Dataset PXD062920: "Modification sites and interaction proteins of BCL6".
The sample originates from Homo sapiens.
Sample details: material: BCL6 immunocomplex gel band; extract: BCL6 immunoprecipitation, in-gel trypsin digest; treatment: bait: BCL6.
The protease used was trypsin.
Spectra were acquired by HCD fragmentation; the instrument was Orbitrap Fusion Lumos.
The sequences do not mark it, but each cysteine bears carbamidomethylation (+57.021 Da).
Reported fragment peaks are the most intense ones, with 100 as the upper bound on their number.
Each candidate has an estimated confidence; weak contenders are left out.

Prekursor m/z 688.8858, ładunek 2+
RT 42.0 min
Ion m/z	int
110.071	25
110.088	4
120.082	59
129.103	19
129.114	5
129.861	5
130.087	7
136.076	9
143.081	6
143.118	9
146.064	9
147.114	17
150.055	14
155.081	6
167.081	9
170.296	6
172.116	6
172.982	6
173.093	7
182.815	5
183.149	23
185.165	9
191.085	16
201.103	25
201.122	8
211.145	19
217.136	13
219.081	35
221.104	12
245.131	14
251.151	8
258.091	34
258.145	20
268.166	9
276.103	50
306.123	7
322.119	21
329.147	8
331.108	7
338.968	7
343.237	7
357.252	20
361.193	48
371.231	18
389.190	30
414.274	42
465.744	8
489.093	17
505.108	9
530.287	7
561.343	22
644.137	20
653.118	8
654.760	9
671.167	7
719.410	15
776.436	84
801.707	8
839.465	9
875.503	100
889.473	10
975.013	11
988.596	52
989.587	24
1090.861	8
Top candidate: MSGLIVGSAFGPIK, high
Elemental formula: C63H105N15O17S
Monoisotopic mass: 1375.7534 Da
Share of listed intensity explained: 64%
Backbone bonds with an ion: 10 of 13
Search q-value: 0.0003
Neutral mass: 1375.757 Da
Peak identities: 147.114 is y1 | 357.252 is y3 | 414.274 is y4 | 561.343 is y5 | 719.410 is y7 | 776.436 is y8 | 875.503 is y9 | 988.596 is y10 | 219.081 is b2 | 276.103 is b3 | 389.190 is b4 | 129.103 is y1-H2O | 130.087 is y1-NH3 | 258.091 is b3-H2O | 191.085 is a2 | 361.193 is a4 | 155.081 is int GP | 183.149 is int PI-CO | 211.145 is int PI | 258.145 is int SGL | 268.166 is int GPI | 371.231 is int SGLI | 120.082 is imm(F)